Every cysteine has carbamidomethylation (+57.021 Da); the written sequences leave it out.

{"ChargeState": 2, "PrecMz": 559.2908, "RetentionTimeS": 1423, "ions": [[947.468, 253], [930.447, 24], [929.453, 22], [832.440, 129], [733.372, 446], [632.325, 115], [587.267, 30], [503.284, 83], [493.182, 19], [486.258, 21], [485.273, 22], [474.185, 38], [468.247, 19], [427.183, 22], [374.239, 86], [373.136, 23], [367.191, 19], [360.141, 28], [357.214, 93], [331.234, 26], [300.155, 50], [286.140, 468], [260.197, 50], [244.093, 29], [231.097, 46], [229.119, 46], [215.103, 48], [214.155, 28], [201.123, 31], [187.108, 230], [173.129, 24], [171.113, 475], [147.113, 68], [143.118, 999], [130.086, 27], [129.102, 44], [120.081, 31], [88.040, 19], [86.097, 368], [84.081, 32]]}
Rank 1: GLDVTEENLK
Chance of being right: 99%
Molecular formula: C47H80N12O19 | Monoisotopic mass: 1116.5663 Da | Precursor error: +0.7 ppm | Intensity explained: 96% | Protein's organism: Myxococcus xanthus | Measured neutral mass: 1116.567 Da
Peak identities:
ion	m/z
a_2	143.118
b_2	171.113
b_3	286.140
y_6	733.372
imm. L/I	86.097
y_8	947.468
int. DV-28	187.108
y_7	832.440
y_5	632.325
y_3-17	357.214
y_3	374.239
y_4	503.284
y_1	147.113
y_2	260.197
int. DV	215.103
int. TE	231.097
int. LD	229.119
y_1-18	129.102
int. TEEN	474.185
imm. K-17	84.081
int. VT	201.123
int. EN	244.093
int. TEE	360.141
y_1-17	130.086
y_8-17	930.447
int. VT-28	173.129
int. EEN	373.136
y_8-18	929.453
y_4-18	485.273
b_5	486.258
y_6^2	367.191
imm. D	88.040
b_5-18	468.247

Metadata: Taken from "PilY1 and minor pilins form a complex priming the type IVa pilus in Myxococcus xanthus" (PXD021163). Sample: Myxococcus xanthus DK 1622. Experimental condition: strain: DK1622 derivative. Proteins were digested with trypsin. The mass spectrometer was Q Exactive.